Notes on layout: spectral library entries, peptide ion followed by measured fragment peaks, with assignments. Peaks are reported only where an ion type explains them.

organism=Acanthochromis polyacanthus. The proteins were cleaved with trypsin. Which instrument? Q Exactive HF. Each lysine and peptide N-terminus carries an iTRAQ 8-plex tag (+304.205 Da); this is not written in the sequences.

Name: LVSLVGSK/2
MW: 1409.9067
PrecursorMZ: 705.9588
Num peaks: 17
305.210 44 tag ion
390.298 12 a1
418.295 100 b1
451.317 44 y1
489.367 4 a2
517.363 40 b2
538.344 11 y2
586.382 6 b3-H2O
595.365 35 y3
604.395 17 b3
694.431 10 y4
699.464 6 b4-H2O
717.477 13 b4
807.525 4 y5
816.540 22 b5
894.552 17 y6
993.623 19 y7
Reliability: firm

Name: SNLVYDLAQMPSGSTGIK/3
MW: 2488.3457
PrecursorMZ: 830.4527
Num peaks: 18
101.071 15 Imm-Q
104.053 6 Imm-M
136.076 25 Imm-Y
305.210 41 tag ion
451.316 100 y1
489.261 4 b2-NH3
506.289 4 b2
564.402 10 y2
619.370 17 b3
621.424 6 y3
718.440 25 b4
722.473 4 y4
881.499 5 b5
996.526 50 b6
1050.609 39 y8
1109.610 6 b7
1180.642 6 b8
1181.650 6 y9
Reliability: firm